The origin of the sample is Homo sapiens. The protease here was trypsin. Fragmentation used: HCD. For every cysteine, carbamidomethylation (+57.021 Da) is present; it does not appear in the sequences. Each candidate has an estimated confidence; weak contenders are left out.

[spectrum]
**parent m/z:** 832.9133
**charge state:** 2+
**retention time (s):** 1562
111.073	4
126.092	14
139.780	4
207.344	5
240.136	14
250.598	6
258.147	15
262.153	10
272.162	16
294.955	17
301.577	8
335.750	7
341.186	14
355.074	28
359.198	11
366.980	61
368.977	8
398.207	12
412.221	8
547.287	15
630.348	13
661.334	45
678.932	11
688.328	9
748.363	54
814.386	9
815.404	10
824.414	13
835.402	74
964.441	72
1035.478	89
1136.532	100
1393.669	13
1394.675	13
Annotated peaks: y2 +SR 262.153, y5 +PST 547.287, y7 +GG 661.334, y8 +S 748.363, y9 +S 835.402, y10 +E 964.441, y11 +A 1035.478, y12 +T 1136.532, y14 +SK[Acetyl] 1393.669, b3 +SAI 272.162, b4 +S 359.198, b6 +K[Acetyl]T 630.348, y14-H2O 2+ 688.328, b4-H2O 341.186, int(SK[Acetyl]-H2O) 240.136, int(SK[Acetyl]) 258.147, immonium K(ac)-NH3 126.092, y14 isotope 1394.675
Plausible peptides:
#1 SAISK[Acetyl]TAESSGGPSTSR (98%)
Modifications: acetylation on K5
Theoretical neutral mass: 1663.8013 Da
Taxon: Homo sapiens